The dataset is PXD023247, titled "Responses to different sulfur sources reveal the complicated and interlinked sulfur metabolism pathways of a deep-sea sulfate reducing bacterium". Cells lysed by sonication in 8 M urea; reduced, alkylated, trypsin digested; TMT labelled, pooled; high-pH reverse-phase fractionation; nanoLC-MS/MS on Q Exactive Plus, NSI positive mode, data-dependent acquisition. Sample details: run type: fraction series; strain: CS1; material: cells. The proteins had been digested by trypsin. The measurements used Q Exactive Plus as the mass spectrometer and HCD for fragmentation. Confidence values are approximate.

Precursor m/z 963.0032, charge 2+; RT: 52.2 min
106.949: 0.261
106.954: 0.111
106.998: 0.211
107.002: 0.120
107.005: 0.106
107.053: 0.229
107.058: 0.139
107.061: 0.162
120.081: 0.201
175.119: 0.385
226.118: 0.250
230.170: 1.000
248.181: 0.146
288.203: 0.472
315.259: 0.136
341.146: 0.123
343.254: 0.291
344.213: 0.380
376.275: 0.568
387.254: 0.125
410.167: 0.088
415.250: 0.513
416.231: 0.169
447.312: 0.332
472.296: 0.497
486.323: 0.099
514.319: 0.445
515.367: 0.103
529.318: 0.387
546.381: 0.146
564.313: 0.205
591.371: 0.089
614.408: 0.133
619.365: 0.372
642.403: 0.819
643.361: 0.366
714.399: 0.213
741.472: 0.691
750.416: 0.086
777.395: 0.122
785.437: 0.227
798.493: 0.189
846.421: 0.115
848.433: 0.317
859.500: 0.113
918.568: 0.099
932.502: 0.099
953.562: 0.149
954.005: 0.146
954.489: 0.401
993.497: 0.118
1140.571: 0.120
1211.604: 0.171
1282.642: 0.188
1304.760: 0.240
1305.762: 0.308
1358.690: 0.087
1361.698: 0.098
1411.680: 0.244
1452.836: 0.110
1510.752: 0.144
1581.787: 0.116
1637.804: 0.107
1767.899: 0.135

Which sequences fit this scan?
[+229.1629]-NAVEAAFNSVEFELR (prob. 99%)

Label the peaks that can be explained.
immonium F 120.081, y1+ 175.119, tag ion 230.170, y2+ 288.203, b1+ 344.213, a2+ 387.254, b2+ 415.250, a3+ 486.323, b3+ 514.319, y4+ 564.313, b4+ 643.361, b5+ 714.399, b6+ 785.437, b7+ 932.502, precursor-H2O++ 954.005, precursor-NH3++ 954.489, y8+ 993.497, y9+ 1140.571, y10+ 1211.604, y11+ 1282.642, b11+ 1361.698, y12+ 1411.680, y13+ 1510.752, y14+ 1581.787, b13+ 1637.804

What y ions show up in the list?
y1, y2, y4, y8, y9, y10, y11, y12, y13 and y14.